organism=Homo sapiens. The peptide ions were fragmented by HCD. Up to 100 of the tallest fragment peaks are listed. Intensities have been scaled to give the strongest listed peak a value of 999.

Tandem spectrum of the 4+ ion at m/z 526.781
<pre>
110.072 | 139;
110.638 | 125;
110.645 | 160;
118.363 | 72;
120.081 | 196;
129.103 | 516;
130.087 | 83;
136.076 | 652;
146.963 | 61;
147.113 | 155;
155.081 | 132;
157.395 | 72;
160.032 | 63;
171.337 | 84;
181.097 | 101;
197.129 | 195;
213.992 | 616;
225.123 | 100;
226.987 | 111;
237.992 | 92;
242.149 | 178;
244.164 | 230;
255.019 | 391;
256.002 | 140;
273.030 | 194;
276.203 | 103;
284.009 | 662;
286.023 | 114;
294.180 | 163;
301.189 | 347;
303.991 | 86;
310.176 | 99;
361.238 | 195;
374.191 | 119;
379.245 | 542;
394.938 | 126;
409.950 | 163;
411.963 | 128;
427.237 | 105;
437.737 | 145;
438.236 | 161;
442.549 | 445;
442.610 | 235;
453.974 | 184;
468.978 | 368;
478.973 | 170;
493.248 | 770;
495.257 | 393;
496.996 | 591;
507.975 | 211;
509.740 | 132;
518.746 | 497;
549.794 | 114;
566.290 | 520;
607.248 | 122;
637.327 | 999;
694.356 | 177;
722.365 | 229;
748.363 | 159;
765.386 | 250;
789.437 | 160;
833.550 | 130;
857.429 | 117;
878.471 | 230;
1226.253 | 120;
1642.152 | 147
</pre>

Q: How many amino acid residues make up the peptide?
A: Residues: 18.

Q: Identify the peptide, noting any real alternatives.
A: KIHPM[Oxidation]AYQLQLQAASNFK
P(correct): 0.99

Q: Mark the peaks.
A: 637.327 = y6, 493.248 = b8(2+), 136.076 = Y immonium, 379.245 = b3, 566.290 = y5, 129.103 = y1-H2O, 495.257 = y4, 765.386 = y7, 878.471 = y8, 120.081 = F immonium, 361.238 = b3-H2O, 294.180 = y2, 748.363 = y7-NH3, 147.113 = y1, 110.072 = H immonium, 607.248 = internal PM[Oxidation]AYQ, 374.191 = y7-H2O(2+), 857.429 = b7, 549.794 = b9(2+), 130.087 = y1-NH3

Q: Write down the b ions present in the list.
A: b3, b7, b8 and b9.